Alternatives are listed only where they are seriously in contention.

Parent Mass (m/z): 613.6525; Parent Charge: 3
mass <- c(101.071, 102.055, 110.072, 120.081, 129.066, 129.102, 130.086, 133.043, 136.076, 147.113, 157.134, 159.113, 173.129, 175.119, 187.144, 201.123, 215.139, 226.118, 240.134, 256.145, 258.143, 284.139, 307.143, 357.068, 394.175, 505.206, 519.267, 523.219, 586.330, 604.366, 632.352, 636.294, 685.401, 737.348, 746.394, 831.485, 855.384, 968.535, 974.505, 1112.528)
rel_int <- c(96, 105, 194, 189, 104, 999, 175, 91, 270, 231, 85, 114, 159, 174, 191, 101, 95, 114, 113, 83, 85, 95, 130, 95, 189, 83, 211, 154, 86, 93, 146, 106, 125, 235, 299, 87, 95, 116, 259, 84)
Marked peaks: 147.11: y1 +K, 307.14: y2 +C[Carbamidomethyl], 394.18: y3 +S, 523.22: y4 +E, 737.35: y6 +TI, 519.27: b4, 632.35: b5 +L, 746.39: b6 +N, 974.51: b8 +LD, 129.10: y1-H2O, 130.09: y1-NH3, 505.21: y4-H2O, 101.07: immonium Q, 102.06: immonium E, 120.08: immonium F, 133.04: immonium C(cam)
Interpretation: SRFQLNLDKTIESC[Carbamidomethyl]K - confident
Modifications: carbamidomethylation on C14
Precursor error: +0.0 ppm
Share of listed intensity explained: 56%
Cleavages seen: 9 of 14
Source protein: MYND-type zinc finger-containing chromatin reader ZMYND8 (ZMYND8, Q9ULU4)
Position in protein: 554-568
Organism: Homo sapiens
Order not shown by the fragments: S1-Q4, L7-D8, T10-I11

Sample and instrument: Taxon: Homo sapiens. Sample conditions: material: peripheral blood mononuclear cells; treatment: untreated control; extract: nuclear proteins; method: Q Exactive LC-MS/MS. The proteins had been digested by trypsin. Fragmented by HCD.